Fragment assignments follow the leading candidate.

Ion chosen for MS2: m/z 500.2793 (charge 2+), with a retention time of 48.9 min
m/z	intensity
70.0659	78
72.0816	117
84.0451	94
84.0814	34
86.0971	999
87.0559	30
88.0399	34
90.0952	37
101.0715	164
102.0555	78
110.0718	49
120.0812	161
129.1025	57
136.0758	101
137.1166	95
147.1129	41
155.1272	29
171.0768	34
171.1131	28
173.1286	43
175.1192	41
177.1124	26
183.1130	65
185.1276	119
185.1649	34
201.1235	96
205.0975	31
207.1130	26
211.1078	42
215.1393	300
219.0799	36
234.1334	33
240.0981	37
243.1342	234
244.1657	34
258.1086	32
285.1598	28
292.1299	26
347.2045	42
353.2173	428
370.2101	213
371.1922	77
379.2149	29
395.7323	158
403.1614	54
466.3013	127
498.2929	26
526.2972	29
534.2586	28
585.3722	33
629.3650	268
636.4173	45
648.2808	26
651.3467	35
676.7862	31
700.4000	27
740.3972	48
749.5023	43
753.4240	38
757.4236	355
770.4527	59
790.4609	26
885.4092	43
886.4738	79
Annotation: 86.0971 = L/I immonium, 353.2173 = y3, 757.4236 = y6, 215.1393 = a2, 629.3650 = y5, 243.1342 = b2, 101.0715 = Q immonium, 466.3013 = y4, 185.1276 = y1, 136.0758 = Y immonium, 84.0451 = E-H2O immonium, 886.4738 = y7, 102.0555 = E immonium, 70.0659 = P immonium, 371.1922 = b3, 740.3972 = y6-NH3, 240.0981 = int EQ-H2O, 258.1086 = int EQ, 379.2149 = y6^2+, 534.2586 = b4, 292.1299 = int QY
Leading candidate: IEQYIPAR[+10.0083]
Probability correct: 99%
PTMs: a heavy SILAC label on R8
Chemical formula: C39[13C]6H72N8[15N]4O13
Monoisotopic mass: 998.5424 Da
Backbone bonds with an ion: 6 of 7
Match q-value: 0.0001
Protein match: RE24176p (Dmel\CG2201, Q8IMF4)

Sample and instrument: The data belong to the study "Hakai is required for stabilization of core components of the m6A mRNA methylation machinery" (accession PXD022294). Source organism: Drosophila melanogaster. Recorded for this sample: strain: S2R+; material: cells; silac mix: Hakai knockdown (heavy) vs lacZ control knockdown (light), forward. The protease used was trypsin. Measured on Q Exactive Plus (HCD).